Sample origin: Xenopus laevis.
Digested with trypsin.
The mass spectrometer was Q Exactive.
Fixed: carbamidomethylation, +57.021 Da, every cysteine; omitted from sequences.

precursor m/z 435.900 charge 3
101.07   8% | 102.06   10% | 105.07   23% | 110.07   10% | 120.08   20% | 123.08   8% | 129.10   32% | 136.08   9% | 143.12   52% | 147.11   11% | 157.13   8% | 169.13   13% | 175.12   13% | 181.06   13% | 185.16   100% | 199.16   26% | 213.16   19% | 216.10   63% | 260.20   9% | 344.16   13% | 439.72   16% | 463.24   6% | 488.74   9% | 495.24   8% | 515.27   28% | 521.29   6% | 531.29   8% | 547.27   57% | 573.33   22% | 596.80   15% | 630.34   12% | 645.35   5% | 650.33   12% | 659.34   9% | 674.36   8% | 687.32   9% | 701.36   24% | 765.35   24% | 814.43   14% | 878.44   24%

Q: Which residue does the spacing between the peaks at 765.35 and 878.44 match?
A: gap=113.09; residue=leucine or isoleucine (L/I); residue mass=113.08

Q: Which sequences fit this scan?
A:
1. LVSQIDEAM[Oxidation]RK 0.99

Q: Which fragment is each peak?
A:
y1: 147.11
y4: 521.29
y5: 650.33
y6: 765.35
y7: 878.44
y7 2+: 439.72
y9 2+: 547.27
y10 2+: 596.80
b2: 213.16
y1-H2O: 129.10
y7-CH4SO: 814.43
y8-NH3 2+: 495.24
y9-CH4SO 2+: 515.27
a2: 185.16
Q immonium: 101.07
E immonium: 102.06

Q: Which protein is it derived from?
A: Mediator of RNA polymerase II transcription subunit 15 (med15, Q6NS15), residues 16 to 26; it is shared, with other genes numbering 3.

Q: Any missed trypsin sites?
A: missed=1; after R10.